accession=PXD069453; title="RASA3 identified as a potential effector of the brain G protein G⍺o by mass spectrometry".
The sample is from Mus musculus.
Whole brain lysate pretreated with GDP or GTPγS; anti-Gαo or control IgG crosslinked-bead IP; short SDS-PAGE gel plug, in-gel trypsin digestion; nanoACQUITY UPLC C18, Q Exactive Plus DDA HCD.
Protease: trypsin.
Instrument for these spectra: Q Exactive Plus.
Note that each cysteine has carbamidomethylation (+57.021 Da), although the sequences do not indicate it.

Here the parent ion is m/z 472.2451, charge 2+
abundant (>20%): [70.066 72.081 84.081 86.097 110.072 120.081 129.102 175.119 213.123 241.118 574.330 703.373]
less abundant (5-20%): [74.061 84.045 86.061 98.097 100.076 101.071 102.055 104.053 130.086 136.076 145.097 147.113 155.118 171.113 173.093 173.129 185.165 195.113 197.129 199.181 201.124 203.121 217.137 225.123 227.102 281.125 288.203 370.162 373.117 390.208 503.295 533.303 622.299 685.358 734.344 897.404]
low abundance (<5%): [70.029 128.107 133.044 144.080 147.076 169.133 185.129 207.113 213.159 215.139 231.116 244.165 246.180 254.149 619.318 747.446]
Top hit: (+26.02)-DVEALSQR (prob. 80%); alternatively none of these (prob. 20%)
Fragment matches: 175.119: y1, 390.208: y3, 503.295: y4, 574.330: y5, 703.373: y6, 241.118: b2, 370.162: b3, 685.358: y6-H2O, 213.123: a2, 173.129: internal LS-CO, 185.129: internal AL, 201.124: internal LS, 72.081: Imm-V, 84.045: Imm-E-H2O, 86.097: Imm-L/I, 101.071: Imm-Q, 102.055: Imm-E